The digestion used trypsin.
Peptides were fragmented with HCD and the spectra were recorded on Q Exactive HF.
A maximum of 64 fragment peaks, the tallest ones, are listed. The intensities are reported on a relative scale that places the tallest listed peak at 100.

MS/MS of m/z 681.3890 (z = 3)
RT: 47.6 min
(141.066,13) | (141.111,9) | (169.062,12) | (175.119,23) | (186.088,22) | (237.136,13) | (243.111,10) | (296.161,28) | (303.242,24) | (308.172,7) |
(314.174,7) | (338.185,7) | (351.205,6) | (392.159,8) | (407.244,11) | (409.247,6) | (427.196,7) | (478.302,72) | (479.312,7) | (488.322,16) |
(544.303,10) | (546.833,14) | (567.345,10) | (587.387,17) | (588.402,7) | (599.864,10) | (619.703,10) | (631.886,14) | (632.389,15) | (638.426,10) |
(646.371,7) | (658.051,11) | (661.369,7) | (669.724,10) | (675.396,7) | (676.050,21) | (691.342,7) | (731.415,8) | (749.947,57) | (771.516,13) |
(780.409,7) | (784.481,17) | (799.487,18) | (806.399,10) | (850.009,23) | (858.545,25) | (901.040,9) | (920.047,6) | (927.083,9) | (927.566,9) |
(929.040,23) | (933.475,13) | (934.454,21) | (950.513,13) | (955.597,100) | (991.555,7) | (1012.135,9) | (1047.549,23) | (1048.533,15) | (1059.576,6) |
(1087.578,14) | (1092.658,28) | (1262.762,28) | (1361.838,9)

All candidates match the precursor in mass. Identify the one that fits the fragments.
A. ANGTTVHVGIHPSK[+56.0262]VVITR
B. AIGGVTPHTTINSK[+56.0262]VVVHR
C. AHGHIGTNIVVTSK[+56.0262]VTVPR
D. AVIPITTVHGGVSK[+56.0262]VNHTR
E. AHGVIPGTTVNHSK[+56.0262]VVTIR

Answer: A

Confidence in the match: 90%
Fragment matches:
  169.06 b2-NH3+
  175.12 y1+
  186.09 b2+
  237.14 internal VH
  243.11 b3+
  308.17 internal GIH
  338.19 internal TVH
  407.24 internal HVGI
  427.20 b5-H2O+
  478.30 y8++
  488.32 y4+
  546.83 y9++
  587.39 y5+
  619.70 y17+++
  631.89 y11++
  632.39 y11++ isotope
  675.40 precursor-H2O+++
  749.95 y13++
  771.52 y6+
  780.41 b8+
  799.49 y14++
  850.01 y15++
  858.55 y7+
  920.05 y17-H2O++
  929.04 y17++
  933.48 b10-NH3+
  950.51 b10+
  955.60 y8+
  1059.58 a11+
  1087.58 b11+
  1092.66 y9+
  1262.76 y11+
  1361.84 y12+